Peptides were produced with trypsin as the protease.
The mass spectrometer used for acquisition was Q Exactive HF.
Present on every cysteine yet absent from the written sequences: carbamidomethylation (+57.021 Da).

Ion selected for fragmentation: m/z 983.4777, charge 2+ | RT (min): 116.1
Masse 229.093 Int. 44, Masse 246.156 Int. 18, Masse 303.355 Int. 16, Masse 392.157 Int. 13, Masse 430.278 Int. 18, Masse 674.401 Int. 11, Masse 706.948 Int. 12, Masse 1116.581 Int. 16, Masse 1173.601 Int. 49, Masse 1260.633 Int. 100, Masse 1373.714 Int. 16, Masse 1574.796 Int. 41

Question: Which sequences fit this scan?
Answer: NNYGGSLSGGEQQMLAIAR, 0.99

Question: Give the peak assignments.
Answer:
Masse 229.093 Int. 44 [b2], Masse 246.156 Int. 18 [y2], Masse 303.355 Int. 16 [unknown], Masse 392.157 Int. 13 [b3], Masse 430.278 Int. 18 [y4], Masse 674.401 Int. 11 [y6], Masse 706.948 Int. 12 [unknown], Masse 1116.581 Int. 16 [y10], Masse 1173.601 Int. 49 [y11], Masse 1260.633 Int. 100 [y12], Masse 1373.714 Int. 16 [y13], Masse 1574.796 Int. 41 [y16]